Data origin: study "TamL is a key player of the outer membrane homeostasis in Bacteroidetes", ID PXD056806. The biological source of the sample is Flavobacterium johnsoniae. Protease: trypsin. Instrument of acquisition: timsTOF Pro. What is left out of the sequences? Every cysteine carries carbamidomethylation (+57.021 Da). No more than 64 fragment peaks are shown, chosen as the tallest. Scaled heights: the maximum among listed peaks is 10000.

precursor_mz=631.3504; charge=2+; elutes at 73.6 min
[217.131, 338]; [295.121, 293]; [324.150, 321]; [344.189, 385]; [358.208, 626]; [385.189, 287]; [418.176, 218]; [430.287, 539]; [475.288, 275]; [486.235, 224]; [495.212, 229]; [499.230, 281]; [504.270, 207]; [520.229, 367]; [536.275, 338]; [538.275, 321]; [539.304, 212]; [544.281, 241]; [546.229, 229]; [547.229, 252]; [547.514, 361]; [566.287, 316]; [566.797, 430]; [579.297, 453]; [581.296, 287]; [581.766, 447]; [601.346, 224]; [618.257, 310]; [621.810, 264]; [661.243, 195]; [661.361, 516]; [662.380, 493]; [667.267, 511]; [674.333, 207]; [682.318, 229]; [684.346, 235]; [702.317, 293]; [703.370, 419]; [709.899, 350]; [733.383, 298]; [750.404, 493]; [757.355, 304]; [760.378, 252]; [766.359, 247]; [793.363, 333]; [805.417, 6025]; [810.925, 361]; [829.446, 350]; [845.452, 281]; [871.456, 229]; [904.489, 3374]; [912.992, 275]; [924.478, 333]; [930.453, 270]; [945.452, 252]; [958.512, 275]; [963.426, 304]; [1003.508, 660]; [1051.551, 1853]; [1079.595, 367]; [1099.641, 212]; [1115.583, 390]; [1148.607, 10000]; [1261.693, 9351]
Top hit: IPFVGSWSQLK - 0.99
PTMs: none; Elemental formula: C61H92N14O15; Monoisotopic mass: 1260.6867 Da; Bonds covered: 7 of 10; Measured neutral mass: 1260.686 Da; Cleavage: one end was not made by the enzyme
Ions assigned:
y10	1148.607
prec	1261.693
y7	805.417
y8	904.489
y9	1051.551
b3	358.208
y5	661.361
b10	1115.583
y10-NH3++	566.287
y4	475.288
b6	601.346